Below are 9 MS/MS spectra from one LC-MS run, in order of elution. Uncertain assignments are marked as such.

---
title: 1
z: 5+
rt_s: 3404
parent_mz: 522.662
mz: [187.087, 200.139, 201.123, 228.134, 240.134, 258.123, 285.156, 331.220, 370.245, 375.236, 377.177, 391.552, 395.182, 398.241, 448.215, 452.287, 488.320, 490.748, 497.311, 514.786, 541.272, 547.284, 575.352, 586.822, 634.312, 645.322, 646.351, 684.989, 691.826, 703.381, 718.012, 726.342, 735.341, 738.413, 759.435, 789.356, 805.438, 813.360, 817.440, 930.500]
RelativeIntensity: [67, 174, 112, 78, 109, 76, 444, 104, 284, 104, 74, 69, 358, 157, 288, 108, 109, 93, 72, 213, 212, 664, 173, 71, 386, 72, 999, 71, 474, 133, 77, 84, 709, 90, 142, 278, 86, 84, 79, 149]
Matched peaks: no assignments
Peptide: no confident match

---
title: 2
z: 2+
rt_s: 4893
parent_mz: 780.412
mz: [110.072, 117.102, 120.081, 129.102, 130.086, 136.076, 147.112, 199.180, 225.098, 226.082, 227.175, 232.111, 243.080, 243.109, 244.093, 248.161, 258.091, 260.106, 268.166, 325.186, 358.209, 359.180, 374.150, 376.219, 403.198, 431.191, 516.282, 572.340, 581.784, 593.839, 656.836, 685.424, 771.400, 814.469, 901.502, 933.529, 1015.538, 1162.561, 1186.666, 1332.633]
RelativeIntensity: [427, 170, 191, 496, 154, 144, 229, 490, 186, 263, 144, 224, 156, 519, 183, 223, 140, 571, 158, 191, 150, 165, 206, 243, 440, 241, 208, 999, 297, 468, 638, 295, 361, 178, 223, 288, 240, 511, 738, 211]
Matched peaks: 933.53 (y(9)), 1186.67 (y(12)), 593.84 (y(12)^2+), 243.11 (b(2)), 374.15 (b(3)), 225.10 (b(2)-H2O), 226.08 (b(2)-NH3), 771.40 (precursor-H2O^2+), 110.07 (imm H)
Peptide: QNMPGVIN[-17.0265]GIHALGR
How sure: outside chance
Also possible: nothing close

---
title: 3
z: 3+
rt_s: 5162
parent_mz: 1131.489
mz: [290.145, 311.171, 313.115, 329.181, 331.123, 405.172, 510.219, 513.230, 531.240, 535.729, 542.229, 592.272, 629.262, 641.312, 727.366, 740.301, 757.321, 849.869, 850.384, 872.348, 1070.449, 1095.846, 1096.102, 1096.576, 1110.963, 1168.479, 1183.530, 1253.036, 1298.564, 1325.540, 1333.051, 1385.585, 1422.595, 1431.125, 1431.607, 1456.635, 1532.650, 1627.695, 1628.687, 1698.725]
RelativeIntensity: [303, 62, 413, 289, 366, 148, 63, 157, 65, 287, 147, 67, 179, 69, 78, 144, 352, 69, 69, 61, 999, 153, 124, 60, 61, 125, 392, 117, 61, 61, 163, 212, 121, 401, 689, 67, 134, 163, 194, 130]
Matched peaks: 290.15 (y(2)), 405.17 (y(3)), 542.23 (y(4)), 629.26 (y(5)), 757.32 (y(6)), 872.35 (y(7)), 1070.45 (y(9)), 535.73 (y(9)^2+), 1183.53 (y(10)), 592.27 (y(10)^2+), 1298.56 (y(11)), 1385.59 (y(12)), 1456.64 (y(13)), 1627.70 (y(15)), 1698.73 (y(16)), 849.87 (y(16)^2+), 1110.96 (y(21)^2+), 1253.04 (y(24)^2+), 1333.05 (y(25)^2+), 1431.13 (y(27)^2+), 329.18 (b(3)), 531.24 (b(5)), 727.37 (b(7)), 740.30 (y(6)-NH3), 1422.60 (y(27)-NH3^2+), 311.17 (b(3)-H2O), 513.23 (b(5)-H2O), 1431.61 (b(14)-NH3), 313.12 (int. QSD-H2O), 331.12 (int. QSD), 1628.69 (y(15) M+1)
Peptide: SIQSDPVC[+57.0215]GINGGYNMAGNASDLPTDQSHDDR picked at isotope +1
How sure: probable
Also possible: SIQSDPVC[+57.0215]GIN[+0.9840]GGYNMAGNASDLPTDQSHDDR - outside chance
Deamidation and a 13C precursor both add about 1 Da.
Monoisotopic mass: 3390.4477 Da
Source protein: Xaa-Pro dipeptidyl-peptidase C-terminal domain-containing protein (NEMVEDRAFT_v1g136834, A7SXL0)

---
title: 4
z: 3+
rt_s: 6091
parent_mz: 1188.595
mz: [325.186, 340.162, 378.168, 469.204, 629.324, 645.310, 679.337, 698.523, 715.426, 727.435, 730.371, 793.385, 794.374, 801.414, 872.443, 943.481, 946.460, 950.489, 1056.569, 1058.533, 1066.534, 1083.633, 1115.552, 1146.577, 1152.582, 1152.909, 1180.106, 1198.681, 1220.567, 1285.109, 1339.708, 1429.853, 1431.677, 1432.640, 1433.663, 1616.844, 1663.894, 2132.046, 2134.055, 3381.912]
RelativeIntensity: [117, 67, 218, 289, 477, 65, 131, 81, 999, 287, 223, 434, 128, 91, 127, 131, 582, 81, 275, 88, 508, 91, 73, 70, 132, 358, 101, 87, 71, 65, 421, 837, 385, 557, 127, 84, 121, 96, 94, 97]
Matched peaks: 629.32 (y(5)), 730.37 (y(6)), 801.41 (y(7)), 872.44 (y(8)), 943.48 (y(9)), 1056.57 (y(10)), 1339.71 (y(13)), 1663.89 (y(16)), 1066.53 (y(21)^2+), 1431.68 (b(15)), 325.19 (int. PLN), 340.16 (int. PGGQ), 469.20 (int. PEGGQ)
Peptide: NPPPAGQMPEGGQGIPGGQEPLNPSVLAAATPQEQK picked at isotope +1
How sure: probable
Also possible: nothing close
Monoisotopic mass: 3561.7522 Da
Source protein: Polyadenylate-binding protein (NEMVEDRAFT_v1g230864, A7SSV8)

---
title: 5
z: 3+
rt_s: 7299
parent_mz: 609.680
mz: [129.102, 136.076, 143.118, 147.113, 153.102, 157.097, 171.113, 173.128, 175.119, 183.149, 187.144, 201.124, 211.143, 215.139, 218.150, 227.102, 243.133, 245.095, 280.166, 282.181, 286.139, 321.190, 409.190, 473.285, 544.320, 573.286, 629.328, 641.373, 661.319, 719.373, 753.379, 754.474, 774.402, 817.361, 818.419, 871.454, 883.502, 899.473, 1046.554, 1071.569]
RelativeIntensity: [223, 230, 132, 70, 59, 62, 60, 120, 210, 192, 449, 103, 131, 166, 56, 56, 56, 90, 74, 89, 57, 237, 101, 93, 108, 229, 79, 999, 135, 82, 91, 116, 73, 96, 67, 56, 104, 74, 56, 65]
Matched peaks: 175.12 (y(1)), 473.29 (y(4)), 544.32 (y(5)), 641.37 (y(6)), 321.19 (y(6)^2+), 883.50 (y(8)), 201.12 (b(2)), 1071.57 (b(10)), 280.17 (b(3)-H2O), 173.13 (a(2)), 282.18 (int. LPA), 629.33 (int. PIPSSF), 661.32 (int. PSSFLE)
Peptide: LSPIPSSFLELPAQAVR picked at isotope +2
How sure: probable
Also possible: nothing close
Monoisotopic mass: 1824.0145 Da
Source protein: Tudor domain-containing protein (NEMVEDRAFT_v1g245679, A7SJJ0)

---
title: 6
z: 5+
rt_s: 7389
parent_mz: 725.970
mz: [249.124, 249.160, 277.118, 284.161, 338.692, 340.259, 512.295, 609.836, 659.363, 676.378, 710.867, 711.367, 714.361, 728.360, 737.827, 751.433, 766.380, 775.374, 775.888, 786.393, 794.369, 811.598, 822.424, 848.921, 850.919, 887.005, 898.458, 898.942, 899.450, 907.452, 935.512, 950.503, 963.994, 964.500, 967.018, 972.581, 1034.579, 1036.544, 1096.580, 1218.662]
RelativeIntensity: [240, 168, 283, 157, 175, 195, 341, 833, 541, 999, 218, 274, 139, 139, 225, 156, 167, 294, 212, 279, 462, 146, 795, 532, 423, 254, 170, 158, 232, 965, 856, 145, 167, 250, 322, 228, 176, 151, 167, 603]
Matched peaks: 512.30 (y(4)), 659.36 (y(5)), 822.42 (y(6)), 935.51 (y(7)), 1034.58 (y(8)), 1218.66 (y(10)), 609.84 (y(10)^2+), 710.87 (y(12)^2+), 848.92 (y(14)^2+), 340.26 (b(3)), 907.45 (b(16)^2+), 963.99 (b(17)^2+), 766.38 (y(13)-H2O^2+), 898.94 (b(16)-NH3^2+), 249.12 (int. FE-CO), 277.12 (int. FE), 284.16 (int. PSV), 711.37 (y(12)^2+ M+1), 899.45 (b(16)-NH3^2+ M+1), 964.50 (b(17)^2+ M+1)
Peptide: ILIVDWDIHHGNGTQNLFESDPSVLYFSLHR picked at isotope +3
How sure: probable
Also possible: nothing close
Monoisotopic mass: 3621.8005 Da
Source protein: Histone deacetylase domain-containing protein (NEMVEDRAFT_v1g11424, A7SSG8)

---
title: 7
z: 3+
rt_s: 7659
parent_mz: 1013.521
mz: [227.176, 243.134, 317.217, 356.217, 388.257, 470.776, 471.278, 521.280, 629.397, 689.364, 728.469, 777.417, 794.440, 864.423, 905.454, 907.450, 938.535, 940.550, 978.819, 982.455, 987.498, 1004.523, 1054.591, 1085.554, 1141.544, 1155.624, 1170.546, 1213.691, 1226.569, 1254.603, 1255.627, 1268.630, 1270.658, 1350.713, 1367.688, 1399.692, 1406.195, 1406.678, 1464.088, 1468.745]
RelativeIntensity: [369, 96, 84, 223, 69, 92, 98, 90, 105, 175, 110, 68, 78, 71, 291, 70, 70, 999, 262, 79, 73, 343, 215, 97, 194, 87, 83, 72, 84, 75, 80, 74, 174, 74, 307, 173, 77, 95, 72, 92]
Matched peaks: 317.22 (y(3)), 388.26 (y(4)), 629.40 (y(6)), 728.47 (y(7)), 940.55 (y(9)), 470.78 (y(9)^2+), 1054.59 (y(10)), 1155.62 (y(11)), 1270.66 (y(12)), 1399.69 (y(13)), 1406.20 (y(26)^2+), 227.18 (b(2)), 356.22 (b(3)), 1268.63 (b(11)), 1367.69 (b(12)), 1468.75 (b(13)), 243.13 (int. IE), 471.28 (y(9)^2+ M+1)
Peptide: IIELESTMDHVVTGLEDTNPDVQLAAVK picked at isotope +1
How sure: secure
Also possible: nothing close
Monoisotopic mass: 3036.5325 Da
Source protein: Armadillo repeat-containing protein 8 (NEMVEDRAFT_v1g162089, A7RRY8)

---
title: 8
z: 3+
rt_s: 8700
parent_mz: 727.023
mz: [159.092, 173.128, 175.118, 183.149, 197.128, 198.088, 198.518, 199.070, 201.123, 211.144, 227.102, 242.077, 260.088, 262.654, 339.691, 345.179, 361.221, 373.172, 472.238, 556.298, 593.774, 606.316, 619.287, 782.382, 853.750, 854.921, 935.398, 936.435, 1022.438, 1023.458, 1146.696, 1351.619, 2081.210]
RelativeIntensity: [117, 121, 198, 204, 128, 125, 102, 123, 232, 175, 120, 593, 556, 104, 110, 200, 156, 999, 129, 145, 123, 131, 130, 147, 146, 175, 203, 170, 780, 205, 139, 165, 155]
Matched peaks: 175.12 (y(1)), 361.22 (y(3)), 935.40 (y(8)), 1022.44 (y(9)), 260.09 (b(2)), 373.17 (b(3)), 472.24 (b(4)), 242.08 (b(2)-H2O), 345.18 (a(3)), 173.13 (int. LS-CO), 183.15 (int. PL-CO), 197.13 (int. VP), 201.12 (int. LS), 211.14 (int. PL)
Peptide: [+43.0058]-SELVPLFTNLSSDEQDSVR
How sure: uncertain
Also possible: nothing close

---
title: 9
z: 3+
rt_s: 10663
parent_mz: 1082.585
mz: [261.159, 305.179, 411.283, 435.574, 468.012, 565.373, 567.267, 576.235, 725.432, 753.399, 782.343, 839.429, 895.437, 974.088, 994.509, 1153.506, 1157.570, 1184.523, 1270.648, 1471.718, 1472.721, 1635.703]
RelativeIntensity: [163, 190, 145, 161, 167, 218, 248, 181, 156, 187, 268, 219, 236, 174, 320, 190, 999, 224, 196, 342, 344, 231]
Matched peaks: 305.18 (y(3)), 567.27 (y(5)), 782.34 (y(7)), 895.44 (y(8)), 994.51 (y(9)), 1157.57 (y(10)), 1270.65 (y(11)), 1471.72 (y(13)), 261.16 (b(2)), 839.43 (b(7)), 565.37 (int. PIILQ), 1472.72 (y(13) M+1)
Peptide: LFYTSNIPIILQSALVSNIYVISQMMSAK picked at isotope +1
How sure: probable
Also possible: nothing close
Monoisotopic mass: 3243.7287 Da
Source protein: Translocon Sec61/SecY plug domain-containing protein (NEMVEDRAFT_v1g190623, A7SJW4)

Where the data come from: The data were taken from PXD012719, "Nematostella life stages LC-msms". Sample organism: Nematostella vectensis. The study compares proteomes, especially toxin abundances, across life stages of the sea anemone Nematostella vectensis. Unfertilized eggs (4 replicates) were re-run separately from other stages to avoid carry-over of abundant adult toxins, and one adult female sample was re-run for comparability with the earlier dataset. The protease used was trypsin. MS/MS on Q Exactive, fragmentation by HCD.